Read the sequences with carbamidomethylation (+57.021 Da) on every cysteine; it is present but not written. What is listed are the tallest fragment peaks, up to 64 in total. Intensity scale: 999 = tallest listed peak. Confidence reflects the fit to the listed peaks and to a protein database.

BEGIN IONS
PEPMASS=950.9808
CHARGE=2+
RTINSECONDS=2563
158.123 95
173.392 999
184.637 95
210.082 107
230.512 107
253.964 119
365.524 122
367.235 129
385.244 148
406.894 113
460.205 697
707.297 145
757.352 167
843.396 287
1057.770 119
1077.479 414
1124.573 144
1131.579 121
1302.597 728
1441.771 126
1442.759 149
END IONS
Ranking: {"AISLLTPGAPLDYEPQSE": 0.60}
Measured neutral mass: 1899.947 Da
Peaks accounted for:
1302.597  y12
460.205  y4
1077.479  y9
385.244  b4
367.235  b4-H2O
1441.771  b14

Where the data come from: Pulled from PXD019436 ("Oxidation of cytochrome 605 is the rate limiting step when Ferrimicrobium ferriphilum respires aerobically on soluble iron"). Material from Ferrimicrobium acidiphilum DSM 19497 was analysed. Conditions of this sample: run type: fraction series; strain: DSM 19497; material: cells; fraction: basic reverse phase fraction 10. The protease used was trypsin. Fragmentation by HCD; spectra measured on Orbitrap Fusion.